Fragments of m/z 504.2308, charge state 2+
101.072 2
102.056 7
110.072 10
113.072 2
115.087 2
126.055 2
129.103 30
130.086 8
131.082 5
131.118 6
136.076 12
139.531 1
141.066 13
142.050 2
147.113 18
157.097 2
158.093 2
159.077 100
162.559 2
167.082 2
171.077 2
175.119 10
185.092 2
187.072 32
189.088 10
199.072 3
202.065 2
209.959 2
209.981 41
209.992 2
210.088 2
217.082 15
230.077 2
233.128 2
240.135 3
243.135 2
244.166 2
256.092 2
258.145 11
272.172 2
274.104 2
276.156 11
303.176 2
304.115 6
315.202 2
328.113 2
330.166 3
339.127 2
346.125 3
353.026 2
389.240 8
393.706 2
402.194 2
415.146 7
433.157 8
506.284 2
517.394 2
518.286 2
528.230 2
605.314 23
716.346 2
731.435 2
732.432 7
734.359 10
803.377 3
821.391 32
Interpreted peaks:
* 147.113 = y1+
* 276.156 = y2+
* 389.240 = y3+
* 518.286 = y4+
* 605.314 = y5+
* 734.359 = y6+
* 821.391 = y7+
* 187.072 = b2+
* 274.104 = b3+
* 129.103 = y1-H2O+
* 130.086 = y1-NH3+
* 258.145 = y2-H2O+
* 716.346 = y6-H2O+
* 803.377 = y7-H2O+
* 402.194 = y7-H2O++
* 256.092 = b3-H2O+
* 159.077 = a2+
* 189.088 = int SE-CO
* 199.072 = int SE-H2O
* 217.082 = int SE
* 243.135 = int EI
* 304.115 = int SES
* 328.113 = int ESE-H2O
* 330.166 = int SEI
* 346.125 = int ESE
* 433.157 = int SESE
* 102.056 = immonium E
Candidate: DASESEIEK
Assignment confidence: almost certain
Chemical formula: C40H66N10O20
Calculated mass: 1006.4455 Da
Intensity explained: 68%

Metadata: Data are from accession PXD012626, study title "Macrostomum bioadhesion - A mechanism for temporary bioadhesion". In terms of species, the sample is from Macrostomum lignano. Sample conditions: strain: DV1; material: tail tissue; extract: deglycosylated. The enzyme used for digestion was trypsin. Measured on Q Exactive (HCD).